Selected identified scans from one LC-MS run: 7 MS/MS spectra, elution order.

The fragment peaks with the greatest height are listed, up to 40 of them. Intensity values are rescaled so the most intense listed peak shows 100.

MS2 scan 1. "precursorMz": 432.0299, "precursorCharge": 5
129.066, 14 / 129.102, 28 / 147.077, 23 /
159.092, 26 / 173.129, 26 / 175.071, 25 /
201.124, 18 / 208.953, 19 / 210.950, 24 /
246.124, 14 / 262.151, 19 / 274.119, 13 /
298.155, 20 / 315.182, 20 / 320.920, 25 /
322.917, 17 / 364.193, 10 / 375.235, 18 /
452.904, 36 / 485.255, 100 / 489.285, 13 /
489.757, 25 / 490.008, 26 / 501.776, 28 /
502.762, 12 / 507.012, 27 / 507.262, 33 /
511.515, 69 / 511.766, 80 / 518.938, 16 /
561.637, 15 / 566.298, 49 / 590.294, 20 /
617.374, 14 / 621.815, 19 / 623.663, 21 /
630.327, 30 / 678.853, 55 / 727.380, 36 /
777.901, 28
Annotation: y12^3+ (485.255), y11^2+ (678.853), y9^2+ (566.298), y11^3+ (452.904), y12^2+ (727.380), y10^2+ (630.327), y8^2+ (501.776), y13^2+ (777.901), immonium W (159.092), a2 (173.129), internal-SS (175.071), internal-SS-CO (147.077), y15^3+ (623.663), internal-WK (315.182), y10-NH3^2+ (621.815), y2 (262.151), y3 (375.235), b2 (201.124), y13^3+ (518.938), y14^3+ (561.637), internal-SW-CO (246.124), y5 (617.374), internal-SW (274.119)
Sequence: ISSWKTPPQENRDKNLSR [99%]
Mods: none; Backbone bonds with an ion: 12 of 17

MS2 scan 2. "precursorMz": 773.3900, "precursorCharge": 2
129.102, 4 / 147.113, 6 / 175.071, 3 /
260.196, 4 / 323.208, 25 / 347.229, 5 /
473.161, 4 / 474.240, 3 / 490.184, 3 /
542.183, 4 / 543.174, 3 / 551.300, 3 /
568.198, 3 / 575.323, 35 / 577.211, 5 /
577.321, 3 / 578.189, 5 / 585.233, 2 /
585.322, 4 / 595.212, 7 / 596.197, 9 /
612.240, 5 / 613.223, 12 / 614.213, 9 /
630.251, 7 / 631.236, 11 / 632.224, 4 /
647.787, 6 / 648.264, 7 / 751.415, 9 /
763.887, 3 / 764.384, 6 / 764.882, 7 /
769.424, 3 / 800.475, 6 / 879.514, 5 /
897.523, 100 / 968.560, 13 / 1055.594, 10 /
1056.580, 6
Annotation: y8 (897.523), y5 (575.323), internal-PPK (323.208), y9 (968.560), b7-NH3 (631.236), y10 (1055.594), b7-H2O (630.251), precursor-NH3^2+ iso1 (764.882), b7 (648.264), precursor-NH3^2+ (764.384), y7 (800.475), y1 (147.113), y8-H2O (879.514), y3 (347.229), y11^2+ (585.322), b5-NH3 (473.161), y2 (260.196), y1-H2O (129.102), precursor-H2O^2+ (763.887), internal-PPKPM (551.300), b5 (490.184), b2 (175.071)
Sequence: SSSNNSAPPKPMSLK at M+1 [90%]
Mods: none; Backbone bonds with an ion: 10 of 14

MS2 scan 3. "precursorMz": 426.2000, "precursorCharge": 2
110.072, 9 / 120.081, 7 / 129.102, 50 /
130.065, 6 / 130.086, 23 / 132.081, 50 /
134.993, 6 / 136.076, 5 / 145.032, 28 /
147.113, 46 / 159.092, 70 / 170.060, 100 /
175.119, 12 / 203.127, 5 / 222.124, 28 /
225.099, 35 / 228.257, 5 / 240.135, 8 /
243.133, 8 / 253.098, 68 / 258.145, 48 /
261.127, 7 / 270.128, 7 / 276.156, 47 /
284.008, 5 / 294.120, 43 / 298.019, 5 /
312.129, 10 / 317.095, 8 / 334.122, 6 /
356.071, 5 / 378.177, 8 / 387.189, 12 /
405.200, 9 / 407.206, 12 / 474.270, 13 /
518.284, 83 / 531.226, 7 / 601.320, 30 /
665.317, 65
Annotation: y4 (518.284), immonium W (159.092), y5 (665.317), y1-H2O (129.102), y2-H2O (258.145), y2 (276.156), y1 (147.113), y5-CH4SO (601.320), y1-NH3 (130.086), y3-H2O (387.189), y3 (405.200), internal-LE (243.133), internal-M[Oxidation]L (261.127), b2 (334.122)
Sequence: WM[Oxidation]LEEK [90%]
Mods: oxidation on M2; Backbone bonds with an ion: 5 of 5

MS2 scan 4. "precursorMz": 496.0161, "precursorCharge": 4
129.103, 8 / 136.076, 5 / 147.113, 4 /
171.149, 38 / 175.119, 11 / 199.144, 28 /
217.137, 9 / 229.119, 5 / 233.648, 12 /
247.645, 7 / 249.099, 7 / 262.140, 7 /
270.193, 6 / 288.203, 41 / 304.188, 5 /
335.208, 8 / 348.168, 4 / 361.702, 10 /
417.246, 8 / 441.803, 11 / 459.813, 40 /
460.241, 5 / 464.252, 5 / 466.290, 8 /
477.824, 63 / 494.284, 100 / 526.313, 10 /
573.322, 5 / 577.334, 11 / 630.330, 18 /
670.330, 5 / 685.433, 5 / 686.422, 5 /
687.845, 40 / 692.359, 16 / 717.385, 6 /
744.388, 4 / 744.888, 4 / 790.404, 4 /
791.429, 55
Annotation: b4 (494.284), y2 (288.203), y11^2+ (687.845), y10^2+ (630.330), y1 (175.119), b6^2+ (361.702), a4 (466.290), y3 (417.246), b4^2+ (247.645), b2 (270.193), b12^2+ (717.385), b5^2+ (304.188), y12^2+ iso1 (744.888), y12^2+ (744.388)
Sequence: LRSHIDALREQNMELR [99%]
Mods: none; Backbone bonds with an ion: 8 of 15

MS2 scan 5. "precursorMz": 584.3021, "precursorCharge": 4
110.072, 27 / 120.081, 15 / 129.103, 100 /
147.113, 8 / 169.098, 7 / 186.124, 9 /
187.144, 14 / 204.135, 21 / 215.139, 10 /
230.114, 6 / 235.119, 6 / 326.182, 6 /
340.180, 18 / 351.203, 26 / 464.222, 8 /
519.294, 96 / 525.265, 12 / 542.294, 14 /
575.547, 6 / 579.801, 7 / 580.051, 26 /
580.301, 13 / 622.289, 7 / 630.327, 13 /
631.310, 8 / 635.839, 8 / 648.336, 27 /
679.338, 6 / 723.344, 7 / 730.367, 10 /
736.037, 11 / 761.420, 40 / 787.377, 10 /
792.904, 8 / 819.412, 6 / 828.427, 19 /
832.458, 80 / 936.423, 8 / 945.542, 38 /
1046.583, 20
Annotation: y1-H2O (129.103), y5 (519.294), y8 (832.458), y7 (761.420), y9 (945.542), immonium H (110.072), y6 (648.336), precursor-NH3^4+ (580.051), y3 (351.203), y2 (204.135), y10 (1046.583), y16^2+ (828.427), b7^2+ (340.180), immonium F (120.081), internal-TL-CO (187.144), b6 (542.294), y6-H2O (630.327), precursor-NH3^4+ iso1 (580.301), b16^3+ (525.265), y22^3+ (736.037), internal-TL (215.139), y2-H2O (186.124), y6-NH3 (631.310), y15^2+ (792.904), y12^2+ (635.839), y1 (147.113), internal-PA (169.098), precursor-H2O^4+ (579.801), y16-H2O^2+ (819.412), internal-PH (235.119), internal-SAA (230.114)
Sequence: KSAASPHAGQESHTLALEPAFGK [99%]
Mods: none; Backbone bonds with an ion: 14 of 22

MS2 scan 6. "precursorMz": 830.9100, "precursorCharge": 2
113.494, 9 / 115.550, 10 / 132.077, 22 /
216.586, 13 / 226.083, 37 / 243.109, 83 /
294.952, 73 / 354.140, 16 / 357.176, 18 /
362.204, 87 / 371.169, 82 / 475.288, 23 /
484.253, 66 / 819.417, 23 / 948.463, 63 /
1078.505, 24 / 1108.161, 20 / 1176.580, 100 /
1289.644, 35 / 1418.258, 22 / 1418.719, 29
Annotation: y10 (1176.580), y3 (362.204), b2 (243.109), b3 (371.169), b4 (484.253), y8 (948.463), b2-NH3 (226.083), y11 (1289.644), y7 (819.417), y4 (475.288), internal-QLD (357.176), b3-NH3 (354.140)
Sequence: NQQLDLENTELSQK at M+1 [90%]
Mods: none; Backbone bonds with an ion: 7 of 13

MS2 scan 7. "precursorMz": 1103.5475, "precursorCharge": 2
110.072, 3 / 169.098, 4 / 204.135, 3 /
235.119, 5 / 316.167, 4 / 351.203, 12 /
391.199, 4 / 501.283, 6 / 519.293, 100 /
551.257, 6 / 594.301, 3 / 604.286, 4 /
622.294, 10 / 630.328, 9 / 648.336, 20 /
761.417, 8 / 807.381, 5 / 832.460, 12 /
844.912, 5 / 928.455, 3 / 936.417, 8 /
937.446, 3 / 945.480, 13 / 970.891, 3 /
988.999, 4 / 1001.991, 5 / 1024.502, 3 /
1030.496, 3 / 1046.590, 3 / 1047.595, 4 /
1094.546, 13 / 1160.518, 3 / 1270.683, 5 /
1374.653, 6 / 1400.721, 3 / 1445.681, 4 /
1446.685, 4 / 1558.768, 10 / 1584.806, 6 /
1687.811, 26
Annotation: y5 (519.293), b17 (1687.811), y6 (648.336), precursor-H2O^2+ (1094.546), y18^2+ (945.480), y8 (832.460), y3 (351.203), b7 (622.294), b16 (1558.768), y6-H2O (630.328), y7 (761.417), b10 (936.417), b6 (551.257), b14 (1374.653), y15 (1584.806), b9 (807.381), internal-PH (235.119), b20^2+ (1001.991), y12 (1270.683), b15 iso1 (1446.685), b15 (1445.681), b7-H2O (604.286), y10 iso1 (1047.595), internal-PAF (316.167), y19^2+ (988.999), internal-PA (169.098), y2 (204.135), y10 (1046.590), a7 (594.301), b12 (1160.518), b21^2+ (1030.496), y20^2+ (1024.502), b19^2+ (928.455), immonium H (110.072)
Sequence: SAASPHAGQESHTLALEPAFGK [99%]
Mods: none; Backbone bonds with an ion: 15 of 21

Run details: The biological material was derived from Homo sapiens. The protease used was trypsin. Fragmentation used: HCD.